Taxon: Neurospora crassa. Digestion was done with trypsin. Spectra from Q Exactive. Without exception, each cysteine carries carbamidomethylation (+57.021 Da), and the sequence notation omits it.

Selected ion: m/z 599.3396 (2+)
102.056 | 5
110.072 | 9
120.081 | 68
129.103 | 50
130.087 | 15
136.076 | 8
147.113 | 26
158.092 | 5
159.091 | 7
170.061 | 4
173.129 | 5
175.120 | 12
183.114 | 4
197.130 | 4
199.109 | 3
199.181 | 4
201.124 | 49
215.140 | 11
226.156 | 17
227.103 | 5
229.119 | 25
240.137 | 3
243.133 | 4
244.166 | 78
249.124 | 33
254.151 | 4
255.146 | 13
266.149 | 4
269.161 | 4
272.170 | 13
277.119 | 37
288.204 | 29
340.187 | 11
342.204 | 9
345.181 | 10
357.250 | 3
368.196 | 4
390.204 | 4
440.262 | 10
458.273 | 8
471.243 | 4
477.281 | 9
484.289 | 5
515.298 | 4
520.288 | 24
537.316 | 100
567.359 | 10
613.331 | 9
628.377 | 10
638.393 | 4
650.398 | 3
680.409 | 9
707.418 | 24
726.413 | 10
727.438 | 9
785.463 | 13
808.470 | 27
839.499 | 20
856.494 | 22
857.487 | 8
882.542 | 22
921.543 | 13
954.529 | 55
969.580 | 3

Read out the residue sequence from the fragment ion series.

Precursor m/z 599.3396 at 2+ works out to 1196.665 Da neutral mass.

y series | from C-terminus | start H2O + H+ (19.018):
y1 147.113: +128.095 = K
y2 244.166: +97.053 = P
y4 515.298: +271.132 = a mass that would fit D + R
y5 628.377: +113.079 = L/I
y6 727.438: +99.061 = V
y7 856.494: +129.056 = E
y8 969.580: +113.086 = L/I
Last y ion to whole peptide (MH+): 228.09 = a mass that would fit D + L/I, or E + V, or M + P, or N + N

Beginning at a proton (1.007), read the b ions from the N-terminus:
b2 229.119: +228.112 = a mass that would fit D + L/I, or E + V, or M + P
b3 342.204: +113.085 = L/I
b4 471.243: +129.039 = E
b? 839.499: +368.256 = an open gap
b? 954.529: +115.030 = D
The last b ion falls 225.13 short of MH+ minus water, which corresponds to a mass that would fit K + P

The complement of y 515.298 lies 156.12 from b 839.499: R

Result: [gap 228.112]LEVLRDPK, incomplete where a mass is shown. L stands for leucine or isoleucine, which have the same mass.

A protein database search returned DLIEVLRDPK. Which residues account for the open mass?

DL weighs 228.111, for the gap of 228.112.
The peptide's calculated mass is 1196.676 Da.

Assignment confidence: 0.90
Interpreted peaks: 147.113 (y1) | 244.166 (y2) | 515.298 (y4) | 628.377 (y5) | 727.438 (y6) | 856.494 (y7) | 969.580 (y8) | 229.119 (b2) | 342.204 (b3) | 471.243 (b4) | 839.499 (b7) | 954.529 (b8) | 129.103 (y1-H2O) | 130.087 (y1-NH3) | 226.156 (y2-H2O) | 201.124 (a2) | 484.289 (int VLRD) | 102.056 (immonium E)